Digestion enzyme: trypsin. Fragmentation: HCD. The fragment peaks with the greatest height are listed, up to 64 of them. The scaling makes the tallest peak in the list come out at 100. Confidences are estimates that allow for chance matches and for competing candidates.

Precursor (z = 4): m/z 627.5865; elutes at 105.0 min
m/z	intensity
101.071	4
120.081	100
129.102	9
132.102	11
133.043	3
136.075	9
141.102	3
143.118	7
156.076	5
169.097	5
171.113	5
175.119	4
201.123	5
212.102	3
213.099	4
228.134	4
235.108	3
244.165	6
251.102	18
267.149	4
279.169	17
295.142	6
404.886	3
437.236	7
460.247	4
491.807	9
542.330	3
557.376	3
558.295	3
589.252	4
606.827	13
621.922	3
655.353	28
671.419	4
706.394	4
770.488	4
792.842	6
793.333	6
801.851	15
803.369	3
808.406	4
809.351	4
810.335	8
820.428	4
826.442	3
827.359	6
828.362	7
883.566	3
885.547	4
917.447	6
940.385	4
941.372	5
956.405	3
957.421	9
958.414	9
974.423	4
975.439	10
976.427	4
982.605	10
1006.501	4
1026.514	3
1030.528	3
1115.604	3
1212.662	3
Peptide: VKPEGVFC(cam)IPAPPPNVTGALHIGH
Estimated confidence: medium
Neutral mass: 2506.317 Da
Fragment assignments:
mz,ion
120.081,imm(F)
133.043,imm(C(cam))
156.076,y1
213.099,y2
404.886,y12+++
437.236,y13+++
558.295,y11++
606.827,y12++
655.353,y13++
917.447,b8
1030.528,b9
1115.604,y11
1212.662,y12